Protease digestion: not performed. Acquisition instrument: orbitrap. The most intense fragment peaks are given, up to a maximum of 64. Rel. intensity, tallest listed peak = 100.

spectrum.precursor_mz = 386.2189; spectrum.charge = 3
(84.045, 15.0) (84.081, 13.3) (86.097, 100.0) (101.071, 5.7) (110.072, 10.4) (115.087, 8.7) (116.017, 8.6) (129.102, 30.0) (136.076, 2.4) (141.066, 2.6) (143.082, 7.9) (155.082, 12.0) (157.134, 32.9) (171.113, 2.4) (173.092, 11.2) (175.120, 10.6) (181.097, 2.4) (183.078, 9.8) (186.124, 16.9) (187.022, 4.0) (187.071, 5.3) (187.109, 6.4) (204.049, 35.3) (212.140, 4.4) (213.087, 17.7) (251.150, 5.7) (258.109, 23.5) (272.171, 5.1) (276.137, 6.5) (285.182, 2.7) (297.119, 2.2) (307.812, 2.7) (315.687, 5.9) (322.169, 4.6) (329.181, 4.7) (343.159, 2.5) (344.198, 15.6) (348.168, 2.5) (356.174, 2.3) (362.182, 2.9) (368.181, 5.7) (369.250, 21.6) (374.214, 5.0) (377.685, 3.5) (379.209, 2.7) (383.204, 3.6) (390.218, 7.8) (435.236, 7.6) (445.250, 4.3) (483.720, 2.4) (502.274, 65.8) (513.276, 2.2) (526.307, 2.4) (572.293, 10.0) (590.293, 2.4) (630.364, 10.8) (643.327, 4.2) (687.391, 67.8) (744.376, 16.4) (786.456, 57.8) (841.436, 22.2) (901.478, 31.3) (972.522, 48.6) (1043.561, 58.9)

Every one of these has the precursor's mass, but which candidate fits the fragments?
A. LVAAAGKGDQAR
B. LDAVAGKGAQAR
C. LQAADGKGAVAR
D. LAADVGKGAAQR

D, i.e. LAADVGKGAAQR.

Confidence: 0.99
Assignments: y1 at 175.120 | y3 at 374.214 | y4 at 445.250 | y5 at 502.274 | y6 at 630.364 | y6^2 at 315.687 | y7 at 687.391 | y7^2 at 344.198 | y8 at 786.456 | y9 at 901.478 | y10 at 972.522 | y11 at 1043.561 | y11-H2O^2 at 513.276 | a2 at 157.134 | int. AA-CO at 115.087 | int. AA at 143.082 | int. GK at 186.124 | int. AD at 187.071 | int. AAD at 258.109 | int. ADVG at 343.159 | Q-NH3 immonium at 84.045 | K-NH3 immonium at 84.081 | L/I immonium at 86.097 | Q immonium at 101.071
Likely interfering peptide: EANPTAHYPR (3+), giving y2 at 272.171 | y3 at 435.236 | y4 at 572.293 | y5 at 643.327 | y6 at 744.376 | y7 at 841.436